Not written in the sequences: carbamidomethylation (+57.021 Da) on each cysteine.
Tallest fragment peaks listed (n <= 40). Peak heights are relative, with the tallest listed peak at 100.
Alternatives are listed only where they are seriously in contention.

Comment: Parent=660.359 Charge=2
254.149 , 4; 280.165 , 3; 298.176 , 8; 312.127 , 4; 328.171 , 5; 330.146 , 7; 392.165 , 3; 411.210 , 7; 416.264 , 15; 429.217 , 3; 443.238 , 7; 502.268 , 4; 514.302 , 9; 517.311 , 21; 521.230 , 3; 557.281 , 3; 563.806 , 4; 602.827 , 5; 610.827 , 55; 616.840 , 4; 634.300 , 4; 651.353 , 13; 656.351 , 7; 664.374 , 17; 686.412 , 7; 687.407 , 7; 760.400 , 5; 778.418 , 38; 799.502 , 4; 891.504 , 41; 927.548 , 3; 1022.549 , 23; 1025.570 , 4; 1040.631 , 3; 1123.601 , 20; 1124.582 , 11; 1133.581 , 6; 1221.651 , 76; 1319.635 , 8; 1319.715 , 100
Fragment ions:
280.165  b3-H2O
298.176  b3
330.146  int PTM
411.210  b4-H2O
416.264  y4
429.217  b4
517.311  y5
610.827  y11^2
651.353  parent-H2O^2
656.351  b6
664.374  y6
760.400  y7-H2O
778.418  y7
891.504  y8
1022.549  y9
1123.601  y10
1319.715  parent
Likeliest peptide: VPTMLNFTAGIR
Chance of being right: 0.99
Close rivals: none
Mods: none; Formula: C59H98N16O16S; Theoretical neutral mass: 1318.7067 Da; Share of listed intensity explained: 67%; Bonds covered: 8 of 11; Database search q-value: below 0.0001; Protein match: Acyl-acyl carrier protein synthetase (CCNA_01807, A0A0H3C7G6); Position in protein: 89-100

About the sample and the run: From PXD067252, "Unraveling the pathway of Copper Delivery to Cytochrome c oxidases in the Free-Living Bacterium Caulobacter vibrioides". The sample originates from Caulobacter vibrioides NA1000. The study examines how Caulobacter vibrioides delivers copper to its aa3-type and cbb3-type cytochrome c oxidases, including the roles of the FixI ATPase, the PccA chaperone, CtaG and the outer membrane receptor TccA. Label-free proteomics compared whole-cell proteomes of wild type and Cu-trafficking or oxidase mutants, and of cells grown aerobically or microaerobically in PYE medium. Sample conditions: strain: NA1000; material: whole cells. Digestion of the proteins employed trypsin. The data come from timsTOF Pro.